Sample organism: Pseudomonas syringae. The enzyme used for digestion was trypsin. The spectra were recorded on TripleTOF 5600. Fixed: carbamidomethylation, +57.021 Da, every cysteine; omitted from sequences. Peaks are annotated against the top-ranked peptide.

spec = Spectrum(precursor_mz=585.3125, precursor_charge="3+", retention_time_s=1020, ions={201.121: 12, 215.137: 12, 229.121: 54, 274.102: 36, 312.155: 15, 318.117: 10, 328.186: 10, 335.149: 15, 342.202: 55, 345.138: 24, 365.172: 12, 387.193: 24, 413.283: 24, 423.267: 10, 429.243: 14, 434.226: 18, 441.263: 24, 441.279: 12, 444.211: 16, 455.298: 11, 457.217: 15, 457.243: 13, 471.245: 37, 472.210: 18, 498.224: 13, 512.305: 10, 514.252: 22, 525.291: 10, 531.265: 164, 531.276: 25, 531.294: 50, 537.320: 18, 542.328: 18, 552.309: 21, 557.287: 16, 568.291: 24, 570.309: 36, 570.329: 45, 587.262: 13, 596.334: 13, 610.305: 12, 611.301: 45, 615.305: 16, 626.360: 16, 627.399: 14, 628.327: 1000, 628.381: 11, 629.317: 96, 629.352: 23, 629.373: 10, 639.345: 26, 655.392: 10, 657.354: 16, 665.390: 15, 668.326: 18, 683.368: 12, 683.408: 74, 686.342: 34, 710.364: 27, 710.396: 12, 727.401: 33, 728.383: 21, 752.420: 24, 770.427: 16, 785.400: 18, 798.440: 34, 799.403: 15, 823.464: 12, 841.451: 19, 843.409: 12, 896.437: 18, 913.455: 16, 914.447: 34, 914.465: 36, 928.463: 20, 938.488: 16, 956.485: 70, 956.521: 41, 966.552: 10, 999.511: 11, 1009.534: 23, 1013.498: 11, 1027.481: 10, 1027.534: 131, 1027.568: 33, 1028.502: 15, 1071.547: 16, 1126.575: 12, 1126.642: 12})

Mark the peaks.
335.15 = y2 | 434.23 = y3 | 531.27 = y4 | 628.33 = y5 | 727.40 = y6 | 798.44 = y7 | 913.46 = y8 | 229.12 = b2 | 342.20 = b3 | 441.28 = b4 | 570.31 = b5 | 683.41 = b6 | 770.43 = b7 | 841.45 = b8 | 956.49 = b9 | 1027.53 = b10 | 514.25 = y4-NH3 | 611.30 = y5-NH3 | 710.36 = y6-NH3 | 896.44 = y8-NH3 | 423.27 = b4-H2O | 552.31 = b5-H2O | 665.39 = b6-H2O | 752.42 = b7-H2O | 823.46 = b8-H2O | 938.49 = b9-H2O | 1009.53 = b10-H2O | 201.12 = a2 | 274.10 = int SAD | 328.19 = int DLV

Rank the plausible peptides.
LDLVEISADAVPPVCR
Match confidence: 0.99